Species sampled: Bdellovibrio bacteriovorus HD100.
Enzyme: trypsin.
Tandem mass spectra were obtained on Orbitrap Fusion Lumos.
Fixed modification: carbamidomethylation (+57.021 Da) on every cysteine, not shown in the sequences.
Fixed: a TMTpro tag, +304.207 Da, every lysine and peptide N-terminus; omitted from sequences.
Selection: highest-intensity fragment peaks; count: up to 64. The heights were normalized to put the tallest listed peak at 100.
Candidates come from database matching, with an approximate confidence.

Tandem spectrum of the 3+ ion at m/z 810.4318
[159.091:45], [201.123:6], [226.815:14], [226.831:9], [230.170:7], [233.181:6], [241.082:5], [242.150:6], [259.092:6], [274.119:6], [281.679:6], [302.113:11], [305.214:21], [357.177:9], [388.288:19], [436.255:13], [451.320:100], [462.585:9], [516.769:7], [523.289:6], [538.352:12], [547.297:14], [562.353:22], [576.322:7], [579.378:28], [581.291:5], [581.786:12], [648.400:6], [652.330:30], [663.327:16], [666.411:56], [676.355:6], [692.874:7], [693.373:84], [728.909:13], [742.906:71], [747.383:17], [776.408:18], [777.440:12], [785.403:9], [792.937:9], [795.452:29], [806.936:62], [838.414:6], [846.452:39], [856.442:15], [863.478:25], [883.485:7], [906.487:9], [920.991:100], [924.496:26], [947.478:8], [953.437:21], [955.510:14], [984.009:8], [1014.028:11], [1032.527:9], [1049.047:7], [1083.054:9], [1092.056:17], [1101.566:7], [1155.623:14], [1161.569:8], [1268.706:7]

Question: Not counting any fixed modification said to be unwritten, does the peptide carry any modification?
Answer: Modifications to report: none.

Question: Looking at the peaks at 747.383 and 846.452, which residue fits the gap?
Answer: gap=99.069; residue=valine (V); residue mass=99.068

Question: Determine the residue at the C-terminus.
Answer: Arginine [R].

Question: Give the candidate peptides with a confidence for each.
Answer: ETPDVWEISLVATHPQFR
Certainty: 0.99
Other possibilities: nothing close

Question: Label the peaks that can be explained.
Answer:
159.091 imm. W
846.452 b5
305.214 tag ion
747.383 b4
856.442 y7
547.297 y4
1155.623 y10
955.510 y8
1032.527 b6
785.403 y6
1161.569 b7
1268.706 y11

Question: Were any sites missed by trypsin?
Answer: Missed sites: 0.

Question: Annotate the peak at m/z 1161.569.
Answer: The ion observed at m/z 1161.569 is b7. It represents the first 7 residues (ETPDVWE), charge 1+.